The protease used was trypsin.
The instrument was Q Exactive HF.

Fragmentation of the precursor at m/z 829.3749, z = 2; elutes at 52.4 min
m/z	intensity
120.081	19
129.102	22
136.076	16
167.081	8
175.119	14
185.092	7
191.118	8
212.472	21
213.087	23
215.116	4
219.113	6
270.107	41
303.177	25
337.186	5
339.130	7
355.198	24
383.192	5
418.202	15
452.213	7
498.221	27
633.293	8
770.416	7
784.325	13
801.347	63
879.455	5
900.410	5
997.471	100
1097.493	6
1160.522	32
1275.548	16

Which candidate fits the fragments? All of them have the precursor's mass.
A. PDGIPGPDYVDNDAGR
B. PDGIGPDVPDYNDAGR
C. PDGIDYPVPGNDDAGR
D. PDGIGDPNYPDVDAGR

Choice C, PDGIDYPVPGNDDAGR. Tally of matched b and y ions: 7 for A, 7 for B, 12 for C and 7 for D.

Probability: 99%
Fragment ions:
ion	m/z
y1	175.119
y3	303.177
y4	418.202
y8	801.347
y9	900.410
y10	997.471
y11	1160.522
y12	1275.548
b2	213.087
b3	270.107
b4	383.192
b5	498.221
y2-NH3	215.116
y8-NH3	784.325
a2	185.092
a4	355.198
Y immonium	136.076